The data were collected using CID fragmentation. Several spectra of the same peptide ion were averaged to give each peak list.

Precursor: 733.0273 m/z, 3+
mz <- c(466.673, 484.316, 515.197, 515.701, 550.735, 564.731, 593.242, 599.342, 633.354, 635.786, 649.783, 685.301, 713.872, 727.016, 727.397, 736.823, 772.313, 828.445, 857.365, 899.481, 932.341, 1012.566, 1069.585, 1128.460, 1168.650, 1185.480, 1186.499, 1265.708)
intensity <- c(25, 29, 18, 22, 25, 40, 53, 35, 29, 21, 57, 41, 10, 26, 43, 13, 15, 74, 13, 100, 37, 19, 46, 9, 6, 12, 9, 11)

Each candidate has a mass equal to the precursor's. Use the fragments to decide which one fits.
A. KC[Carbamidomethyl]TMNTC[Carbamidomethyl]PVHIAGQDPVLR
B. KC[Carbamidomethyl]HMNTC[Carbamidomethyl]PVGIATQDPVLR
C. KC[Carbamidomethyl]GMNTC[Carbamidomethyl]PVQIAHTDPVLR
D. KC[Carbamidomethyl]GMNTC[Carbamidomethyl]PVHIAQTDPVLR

B

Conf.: 0.99
Identified fragments:
899.481  y8
828.445  y7
649.783  b11++
593.242  b10++
1069.585  y10
727.397  y6
685.301  b12++
564.731  b9++
932.341  b7
599.342  y5
633.354  y12++
484.316  y4
727.016  p-H2O+++
466.673  b7++
515.701  b8++ isotope
1012.566  y9
515.197  b8++
772.313  b6
857.365  b15++
1185.480  b10
1265.708  y12
1128.460  b9
1186.499  b10 isotope
1168.650  y11